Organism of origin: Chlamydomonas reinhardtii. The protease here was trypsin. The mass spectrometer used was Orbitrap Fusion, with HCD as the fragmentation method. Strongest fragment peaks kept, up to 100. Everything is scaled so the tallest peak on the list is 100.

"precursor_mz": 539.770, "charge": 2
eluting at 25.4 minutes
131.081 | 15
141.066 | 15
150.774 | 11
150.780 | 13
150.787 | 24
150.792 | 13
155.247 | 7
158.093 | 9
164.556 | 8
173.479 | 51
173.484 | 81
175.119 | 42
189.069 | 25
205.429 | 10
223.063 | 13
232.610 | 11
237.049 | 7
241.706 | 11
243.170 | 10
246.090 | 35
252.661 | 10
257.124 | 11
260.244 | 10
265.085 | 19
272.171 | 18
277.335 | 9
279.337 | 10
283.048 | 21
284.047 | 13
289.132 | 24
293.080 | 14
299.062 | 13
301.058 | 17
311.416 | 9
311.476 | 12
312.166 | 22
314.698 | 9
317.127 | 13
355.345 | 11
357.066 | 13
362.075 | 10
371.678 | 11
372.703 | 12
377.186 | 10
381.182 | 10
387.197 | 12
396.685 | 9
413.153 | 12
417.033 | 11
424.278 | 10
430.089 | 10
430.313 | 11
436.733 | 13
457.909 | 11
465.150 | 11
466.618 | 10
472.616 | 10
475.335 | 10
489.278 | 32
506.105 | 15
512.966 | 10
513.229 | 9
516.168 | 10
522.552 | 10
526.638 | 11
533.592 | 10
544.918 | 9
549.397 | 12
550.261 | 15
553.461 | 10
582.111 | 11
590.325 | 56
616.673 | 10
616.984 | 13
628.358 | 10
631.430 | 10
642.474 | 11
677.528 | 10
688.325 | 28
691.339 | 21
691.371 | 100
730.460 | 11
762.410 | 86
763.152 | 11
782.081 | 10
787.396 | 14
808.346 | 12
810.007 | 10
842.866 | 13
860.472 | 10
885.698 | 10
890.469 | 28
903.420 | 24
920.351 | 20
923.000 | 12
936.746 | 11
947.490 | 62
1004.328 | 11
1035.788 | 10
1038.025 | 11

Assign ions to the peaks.
691.37 [y7] | 762.41 [y8] | 947.49 [y11] | 590.33 [y6] | 175.12 [y1] | 246.09 [b3] | 489.28 [y5] | 890.47 [y10] | 189.07 [b2] | 289.13 [a4] | 317.13 [b4] | 436.73 [y10-H2O++] | 372.70 [y8-H2O++] | 257.12 [internal GGAA] | 158.09 [y1-NH3]

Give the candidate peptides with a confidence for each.
MGGAATTGTVGR (secure)

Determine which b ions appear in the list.
b2, b3 and b4.